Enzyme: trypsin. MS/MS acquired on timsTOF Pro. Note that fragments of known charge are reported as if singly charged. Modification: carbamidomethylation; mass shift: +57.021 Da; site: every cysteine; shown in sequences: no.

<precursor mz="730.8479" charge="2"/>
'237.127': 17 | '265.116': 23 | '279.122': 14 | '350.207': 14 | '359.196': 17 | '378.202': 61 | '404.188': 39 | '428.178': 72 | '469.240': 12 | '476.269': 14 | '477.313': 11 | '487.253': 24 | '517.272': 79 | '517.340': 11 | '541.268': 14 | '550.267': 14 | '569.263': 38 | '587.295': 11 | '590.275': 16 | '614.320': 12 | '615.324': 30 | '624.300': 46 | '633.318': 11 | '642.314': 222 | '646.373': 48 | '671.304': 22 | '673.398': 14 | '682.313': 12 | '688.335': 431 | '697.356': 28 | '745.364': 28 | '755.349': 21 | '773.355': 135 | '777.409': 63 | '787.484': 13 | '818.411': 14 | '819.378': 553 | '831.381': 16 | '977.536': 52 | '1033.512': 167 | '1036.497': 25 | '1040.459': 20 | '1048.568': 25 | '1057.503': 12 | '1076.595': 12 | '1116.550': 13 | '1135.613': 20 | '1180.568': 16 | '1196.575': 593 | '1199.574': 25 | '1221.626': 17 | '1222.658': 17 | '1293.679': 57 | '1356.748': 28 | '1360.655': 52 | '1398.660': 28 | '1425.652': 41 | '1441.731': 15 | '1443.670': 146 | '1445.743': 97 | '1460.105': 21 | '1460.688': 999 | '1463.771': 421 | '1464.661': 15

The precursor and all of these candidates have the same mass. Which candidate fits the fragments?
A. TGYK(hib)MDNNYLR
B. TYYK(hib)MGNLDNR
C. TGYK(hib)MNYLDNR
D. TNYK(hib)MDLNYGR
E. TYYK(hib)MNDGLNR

Final answer: B, TYYK(hib)MGNLDNR. Number of matched b and y ions: 0 for A, 11 for B, 3 for C, 0 for D and 8 for E.

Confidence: 90%
Annotated peaks: 1460.69 -> precursor; 1196.58 -> y9; 819.38 -> y7; 688.34 -> y6; 642.31 -> b4; 1033.51 -> y8; 773.36 -> b5; 517.27 -> y4; 428.18 -> b3; 378.20 -> internal YK(hib); 624.30 -> b4-H2O; 404.19 -> y3; 745.36 -> a5; 265.12 -> b2; 671.30 -> y6-NH3; 755.35 -> b5-H2O; 237.13 -> a2; 590.28 -> y9-NH3^2; 541.27 -> internal YYK(hib); 350.21 -> internal YK(hib)-CO; 1057.50 -> b8; 614.32 -> a4